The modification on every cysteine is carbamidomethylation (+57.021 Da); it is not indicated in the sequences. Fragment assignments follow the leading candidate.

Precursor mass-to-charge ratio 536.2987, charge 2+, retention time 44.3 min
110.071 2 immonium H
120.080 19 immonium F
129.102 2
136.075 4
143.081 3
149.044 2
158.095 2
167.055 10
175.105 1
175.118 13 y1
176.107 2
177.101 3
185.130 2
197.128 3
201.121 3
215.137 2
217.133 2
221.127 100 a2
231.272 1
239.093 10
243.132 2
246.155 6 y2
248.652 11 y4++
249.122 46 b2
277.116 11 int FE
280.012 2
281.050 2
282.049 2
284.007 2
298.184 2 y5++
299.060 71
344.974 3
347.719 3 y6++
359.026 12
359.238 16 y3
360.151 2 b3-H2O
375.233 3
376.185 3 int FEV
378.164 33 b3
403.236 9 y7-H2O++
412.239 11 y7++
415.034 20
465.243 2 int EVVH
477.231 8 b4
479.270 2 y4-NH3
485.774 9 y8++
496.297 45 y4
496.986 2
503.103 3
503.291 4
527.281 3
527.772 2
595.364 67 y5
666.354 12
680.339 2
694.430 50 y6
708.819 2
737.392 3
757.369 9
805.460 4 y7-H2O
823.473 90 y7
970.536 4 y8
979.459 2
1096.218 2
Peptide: TFEVVHLAR (firm, 99%)
Elemental formula: C49H78N14O13
Precursor error: -4.1 ppm

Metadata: Species: Homo sapiens. Fragmentation | HCD.